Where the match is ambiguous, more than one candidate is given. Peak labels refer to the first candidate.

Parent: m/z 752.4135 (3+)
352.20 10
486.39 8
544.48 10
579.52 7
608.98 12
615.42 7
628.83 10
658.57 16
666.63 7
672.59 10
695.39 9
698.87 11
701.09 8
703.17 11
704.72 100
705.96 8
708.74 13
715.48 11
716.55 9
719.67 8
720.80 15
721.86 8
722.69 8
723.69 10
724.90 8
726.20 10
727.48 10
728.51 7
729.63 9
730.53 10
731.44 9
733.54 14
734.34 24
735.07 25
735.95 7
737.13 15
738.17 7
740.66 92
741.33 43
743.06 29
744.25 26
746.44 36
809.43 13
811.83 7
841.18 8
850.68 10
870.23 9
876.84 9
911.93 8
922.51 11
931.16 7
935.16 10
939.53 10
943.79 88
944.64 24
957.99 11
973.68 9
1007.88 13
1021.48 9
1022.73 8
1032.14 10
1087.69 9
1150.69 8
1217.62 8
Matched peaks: 352.20 b4-H2O; 486.39 y4; 544.48 y9 2+; 608.98 y10 2+; 615.42 y5; 658.57 y11 2+; 704.72 y19 3+; 733.54 y20 3+; 746.44 prec-H2O 3+; 809.43 b9-H2O; 811.83 b16-H2O 2+; 850.68 y15 2+; 922.51 b10-H2O; 943.79 y17 2+; 973.68 y8; 1007.88 y18 2+; 1032.14 b20-H2O 2+; 1087.69 y9; 1150.69 b12-H2O
Potential peptides: {"GSPKGESAILVENTKEEVIVR": "very high"}
Modifications: none
Bonds covered: 11 of 20
Source protein: Reticulon-4 (Rtn4, Q9JK11)
Residues: 294-314
Species: Rattus norvegicus
Measured neutral mass: 2254.219 Da
Order not fixed by the main ion series: G5-E6, S7-L10, T14-E16, V18-R21

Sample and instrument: Sample: Rattus norvegicus. Experimental condition: material: neonatal rat cardiomyocytes, membrane protein fraction. Digestion was done with trypsin. The instrument in this experiment was Orbitrap Fusion Lumos. The fragment scans are low resolution (about ±0.5 m/z).